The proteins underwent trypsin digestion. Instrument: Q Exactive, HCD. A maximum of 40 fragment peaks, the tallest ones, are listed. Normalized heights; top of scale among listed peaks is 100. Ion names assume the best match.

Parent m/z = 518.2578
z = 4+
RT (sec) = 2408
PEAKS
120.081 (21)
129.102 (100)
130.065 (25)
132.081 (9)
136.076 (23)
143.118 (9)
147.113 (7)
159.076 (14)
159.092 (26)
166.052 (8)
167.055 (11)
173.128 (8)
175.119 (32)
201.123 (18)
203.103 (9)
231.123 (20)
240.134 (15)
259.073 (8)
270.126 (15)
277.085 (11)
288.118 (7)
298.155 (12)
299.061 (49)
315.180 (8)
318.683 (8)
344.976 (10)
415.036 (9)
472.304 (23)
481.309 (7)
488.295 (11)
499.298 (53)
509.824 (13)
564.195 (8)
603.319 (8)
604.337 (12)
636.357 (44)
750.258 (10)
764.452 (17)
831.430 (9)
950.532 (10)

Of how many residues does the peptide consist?
Residue count: 18.

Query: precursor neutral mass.
A neutral mass of 2069.002 Da follows from (m/z − 1.00728) × 4.

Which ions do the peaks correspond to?
y1 +R 175.12, y4 +PNL 499.30, y5 +H 636.36, y5++ 318.68, y6 +K 764.45, y7 +W 950.53, y10++ +GTV 604.34, b2 +TG 159.08, b3 +E 288.12, b5 +M[Oxidation]E 564.20, b7 +AD 750.26, imm(W) 159.09

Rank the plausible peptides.
TGEM[Oxidation]EADIGTVWKHPNLR
Probability: 99%
Could also be: n/a